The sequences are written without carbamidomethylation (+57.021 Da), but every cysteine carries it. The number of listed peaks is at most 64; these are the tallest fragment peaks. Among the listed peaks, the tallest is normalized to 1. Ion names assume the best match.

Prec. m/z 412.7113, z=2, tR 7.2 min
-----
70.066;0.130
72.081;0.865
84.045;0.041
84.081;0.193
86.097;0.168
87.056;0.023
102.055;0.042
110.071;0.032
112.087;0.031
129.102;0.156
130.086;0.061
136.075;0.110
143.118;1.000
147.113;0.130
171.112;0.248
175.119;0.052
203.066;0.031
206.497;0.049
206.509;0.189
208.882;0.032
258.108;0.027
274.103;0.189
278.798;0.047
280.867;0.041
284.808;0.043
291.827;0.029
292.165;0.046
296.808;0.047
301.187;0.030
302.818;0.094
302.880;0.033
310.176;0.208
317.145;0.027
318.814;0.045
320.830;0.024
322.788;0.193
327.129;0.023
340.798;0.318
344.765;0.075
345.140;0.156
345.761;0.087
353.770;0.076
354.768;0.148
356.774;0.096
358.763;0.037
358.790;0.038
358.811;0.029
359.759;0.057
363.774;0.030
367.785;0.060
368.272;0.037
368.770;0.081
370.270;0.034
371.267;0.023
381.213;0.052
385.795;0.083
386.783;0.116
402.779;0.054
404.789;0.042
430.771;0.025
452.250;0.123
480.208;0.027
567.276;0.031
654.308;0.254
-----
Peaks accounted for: 147.113 -> y(1) +K, 310.176 -> y(2) +Y, 381.213 -> y(3) +A, 452.250 -> y(4) +A, 567.276 -> y(5) +D, 654.308 -> y(6) +S, 171.112 -> b(2) +AV, 129.102 -> y(1)-H2O, 130.086 -> y(1)-NH3, 292.165 -> y(2)-H2O, 143.118 -> a(2), 203.066 -> internal SD, 258.108 -> internal DAA, 274.103 -> internal SDA, 345.140 -> internal SDAA, 72.081 -> immonium V, 84.081 -> immonium K-NH3, 136.075 -> immonium Y
Proposed peptide: AVSDAAYK (prob. 0.99)
Modified residues: none
Precursor error: +0.6 ppm
Intensity explained: 56%
Bond coverage: 6 of 7
Source protein: Myomesin-1 (Myom1, Q62234)
Protein positions: 972-979
Species: Mus musculus
Precursor neutral mass: 823.408 Da

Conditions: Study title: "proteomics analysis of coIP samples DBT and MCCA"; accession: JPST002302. The sample comes from Mus musculus. Conditions of this sample: treatment: IgG control pull-down. The peptides come from proteins digested with trypsin. The spectra come from Q Exactive, and fragmentation was by HCD.